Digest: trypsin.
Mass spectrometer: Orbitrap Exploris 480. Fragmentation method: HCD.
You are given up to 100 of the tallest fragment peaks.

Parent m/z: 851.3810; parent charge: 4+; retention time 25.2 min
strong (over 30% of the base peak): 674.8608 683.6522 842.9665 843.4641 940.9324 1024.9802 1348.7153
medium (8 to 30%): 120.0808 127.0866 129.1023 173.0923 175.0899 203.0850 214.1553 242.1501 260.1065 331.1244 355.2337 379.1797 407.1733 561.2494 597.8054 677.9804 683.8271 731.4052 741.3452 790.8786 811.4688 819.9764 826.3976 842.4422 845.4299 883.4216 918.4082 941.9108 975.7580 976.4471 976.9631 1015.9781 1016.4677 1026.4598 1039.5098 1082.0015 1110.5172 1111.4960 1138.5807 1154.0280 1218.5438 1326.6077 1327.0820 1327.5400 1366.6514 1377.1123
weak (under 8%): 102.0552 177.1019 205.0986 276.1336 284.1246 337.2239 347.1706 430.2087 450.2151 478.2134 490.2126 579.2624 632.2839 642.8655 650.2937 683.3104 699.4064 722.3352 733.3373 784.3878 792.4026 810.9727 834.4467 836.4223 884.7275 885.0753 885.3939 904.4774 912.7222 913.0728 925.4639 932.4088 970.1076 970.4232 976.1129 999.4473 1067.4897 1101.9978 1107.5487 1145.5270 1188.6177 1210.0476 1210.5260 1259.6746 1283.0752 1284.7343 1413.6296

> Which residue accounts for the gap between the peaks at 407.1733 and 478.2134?
Here the gap is 71.0401, a match for alanine (A) with its residue mass of 71.0371.

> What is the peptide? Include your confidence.
AMGFATATSEESGNPADNAVDGDKSTRWCAASGK 99%

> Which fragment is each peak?
102.0552: Imm-E, 120.0808: Imm-F, 129.1023: y1-H2O+, 173.0923: y4-NH3++, 175.0899: a2+, 177.1019: internal GF-CO, 203.0850: b2+, 205.0986: internal GF, 260.1065: b3+, 276.1336: internal GFA, 284.1246: internal PAD, 379.1797: a4+, 407.1733: b4+, 450.2151: a5+, 478.2134: b5+, 561.2494: b6-H2O+, 579.2624: b6+, 597.8054: y11++, 632.2839: b7-H2O+, 650.2937: b7+, 683.6522: y20+++, 683.8271: y13++, 722.3352: y7+, 733.3373: b8-H2O+, 741.3452: y14++, 790.8786: y15++, 826.3976: y16++, 883.4216: y17++, 884.7275: y26+++, 918.4082: y27+++, 932.4088: y18-NH3++, 940.9324: y18++, 975.7580: y29+++, 976.4471: y19++, 999.4473: y30+++, 1015.9781: y20-H2O++, 1016.4677: y20-NH3++, 1024.9802: y20++, 1067.4897: y32+++, 1082.0015: y21++, 1101.9978: y22-NH3++, 1110.5172: y22++, 1145.5270: y23-NH3++, 1154.0280: y23++, 1210.0476: y24-NH3++, 1218.5438: y24++, 1283.0752: y25++, 1366.6514: y13+, 1377.1123: y27++

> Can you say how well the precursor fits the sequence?
Calculated m/z: 851.3795; error: +1.8 ppm.

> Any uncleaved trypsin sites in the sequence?
The sequence shows 2: after K24 and R27.

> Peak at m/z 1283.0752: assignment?
The annotation at m/z 1283.0752 is y25++, which stands for the last 25 residues (EESGNPADNAVDGDKSTRWCAASGK), charge 2+.